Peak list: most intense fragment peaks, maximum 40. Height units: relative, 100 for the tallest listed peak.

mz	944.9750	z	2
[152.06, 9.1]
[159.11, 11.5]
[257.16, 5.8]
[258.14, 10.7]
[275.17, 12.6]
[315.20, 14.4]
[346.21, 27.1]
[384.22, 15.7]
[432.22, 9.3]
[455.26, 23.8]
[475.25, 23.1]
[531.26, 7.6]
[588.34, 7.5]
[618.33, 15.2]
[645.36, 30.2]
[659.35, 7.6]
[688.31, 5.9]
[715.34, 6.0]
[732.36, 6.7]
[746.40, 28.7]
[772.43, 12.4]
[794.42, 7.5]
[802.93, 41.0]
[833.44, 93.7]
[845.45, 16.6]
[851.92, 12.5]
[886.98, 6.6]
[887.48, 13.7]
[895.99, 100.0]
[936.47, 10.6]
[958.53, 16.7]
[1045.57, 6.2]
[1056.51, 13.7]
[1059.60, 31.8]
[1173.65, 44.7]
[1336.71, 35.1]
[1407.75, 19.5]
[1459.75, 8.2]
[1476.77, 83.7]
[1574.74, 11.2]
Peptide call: SVKS(ph)AYNLLSTGLEAQK (very strong)
Modifications: phosphorylation on S4
Molecular formula: C79H134N21O30P
Precursor mass error: +0.6 ppm
Intensity explained: 89%
Bond coverage: 13 of 16
Observed mass: 1887.935 Da
Explained peaks:
* 275.17 = y2
* 346.21 = y3
* 475.25 = y4
* 588.34 = y5
* 645.36 = y6
* 746.40 = y7
* 833.44 = y8
* 1059.60 = y10
* 1173.65 = y11
* 1336.71 = y12
* 1407.75 = y13
* 1574.74 = y14
* 851.92 = y15++
* 315.20 = b3
* 1056.51 = b9
* 257.16 = y2-H2O
* 258.14 = y2-NH3
* 1476.77 = y14-H3PO4
* 802.93 = y15-H3PO4++
* 384.22 = b4-H3PO4
* 455.26 = b5-H3PO4
* 618.33 = b6-H3PO4
* 732.36 = b7-H3PO4
* 845.45 = b8-H3PO4
* 958.53 = b9-H3PO4
* 1045.57 = b10-H3PO4
* 159.11 = a2
* 895.99 = parent-H3PO4++
* 936.47 = parent-NH3++

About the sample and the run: Organisms in this study: Saccharomyces cerevisiae and Homo sapiens. Sample details: extract: phosphopeptides (Fe(III)-IMAC enrichment). Run on Orbitrap Fusion Lumos.